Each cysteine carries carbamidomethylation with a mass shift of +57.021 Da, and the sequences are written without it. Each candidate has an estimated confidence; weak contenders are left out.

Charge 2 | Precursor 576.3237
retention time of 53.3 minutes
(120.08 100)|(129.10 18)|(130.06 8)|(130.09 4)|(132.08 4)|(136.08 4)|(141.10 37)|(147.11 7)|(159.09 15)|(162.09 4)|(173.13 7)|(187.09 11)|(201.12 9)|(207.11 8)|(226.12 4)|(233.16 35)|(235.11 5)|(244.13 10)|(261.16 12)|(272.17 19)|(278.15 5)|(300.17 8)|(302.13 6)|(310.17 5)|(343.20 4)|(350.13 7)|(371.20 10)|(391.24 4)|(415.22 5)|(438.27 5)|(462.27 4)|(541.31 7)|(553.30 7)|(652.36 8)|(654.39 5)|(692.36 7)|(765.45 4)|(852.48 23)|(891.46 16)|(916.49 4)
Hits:
  LWSIVDKYK [99%]
Elemental formula: C56H86N12O14
Precursor mass error: -5.0 ppm
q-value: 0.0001
Measured neutral mass: 1150.633 Da
Order taken from the database: L1-W2
Labelled peaks:
(120.08 100) unassigned|(129.10 18) y1-H2O|(130.06 8) unassigned|(130.09 4) y1-NH3|(132.08 4) unassigned|(136.08 4) Imm-Y|(141.10 37) unassigned|(147.11 7) y1|(159.09 15) Imm-W|(162.09 4) unassigned|(173.13 7) unassigned|(187.09 11) unassigned|(201.12 9) unassigned|(207.11 8) unassigned|(226.12 4) unassigned|(233.16 35) unassigned|(235.11 5) unassigned|(244.13 10) unassigned|(261.16 12) unassigned|(272.17 19) a2|(278.15 5) unassigned|(300.17 8) b2|(302.13 6) unassigned|(310.17 5) y2|(343.20 4) internal-VDK|(350.13 7) unassigned|(371.20 10) unassigned|(391.24 4) unassigned|(415.22 5) internal-SIVD|(438.27 5) y3|(462.27 4) unassigned|(541.31 7) unassigned|(553.30 7) y4|(652.36 8) y5|(654.39 5) unassigned|(692.36 7) unassigned|(765.45 4) y6|(852.48 23) y7|(891.46 16) unassigned|(916.49 4) unassigned
Another precursor seems to contribute: FSDFLGLHSK/2 at m/z 575.80, with 235.11: b2, 350.13: b3, 371.20: y3, 541.31: y5, 654.39: y6, 916.49: y8

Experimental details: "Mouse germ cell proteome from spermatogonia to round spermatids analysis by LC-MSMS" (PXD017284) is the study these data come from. Material from Mus musculus was analysed. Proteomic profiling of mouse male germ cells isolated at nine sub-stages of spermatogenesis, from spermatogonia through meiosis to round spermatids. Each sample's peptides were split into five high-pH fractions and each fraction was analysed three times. Sample details: material: male germ cells; fraction: fraction 5. enzyme=trypsin. These are HCD spectra acquired on Q Exactive HF.